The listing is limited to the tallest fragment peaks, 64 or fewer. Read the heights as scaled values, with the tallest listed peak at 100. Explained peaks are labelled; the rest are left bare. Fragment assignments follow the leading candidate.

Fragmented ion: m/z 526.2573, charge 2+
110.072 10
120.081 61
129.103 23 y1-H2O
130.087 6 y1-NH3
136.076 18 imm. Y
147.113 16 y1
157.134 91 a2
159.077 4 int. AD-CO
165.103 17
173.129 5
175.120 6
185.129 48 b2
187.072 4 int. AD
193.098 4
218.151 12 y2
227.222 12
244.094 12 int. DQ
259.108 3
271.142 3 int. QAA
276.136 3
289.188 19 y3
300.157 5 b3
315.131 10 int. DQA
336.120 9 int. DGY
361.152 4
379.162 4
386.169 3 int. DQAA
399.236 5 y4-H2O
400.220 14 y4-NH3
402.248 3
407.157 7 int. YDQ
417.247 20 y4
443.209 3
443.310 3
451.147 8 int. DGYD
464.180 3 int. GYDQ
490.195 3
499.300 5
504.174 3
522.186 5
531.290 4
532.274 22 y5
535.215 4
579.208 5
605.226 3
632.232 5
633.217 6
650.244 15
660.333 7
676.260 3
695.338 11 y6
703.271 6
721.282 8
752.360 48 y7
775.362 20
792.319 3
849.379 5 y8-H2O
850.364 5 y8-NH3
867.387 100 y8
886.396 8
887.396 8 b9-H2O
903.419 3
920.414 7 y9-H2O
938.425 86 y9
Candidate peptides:
- IADGYDQAAK - very high
Mods: none | Monoisotopic mass: 1050.4982 Da | Mass error: +1.8 ppm | Matched intensity: 71% | From protein: T-complex protein 1 subunit epsilon (cct5, Q6NVI6) | Position in protein: 133-142 | Organism: Danio rerio | Neutral mass: 1050.500 Da | Stretches of unproven order: none

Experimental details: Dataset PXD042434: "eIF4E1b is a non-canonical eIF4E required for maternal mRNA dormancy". The sample derives from Danio rerio. The peptides result from digestion with trypsin. These are HCD spectra.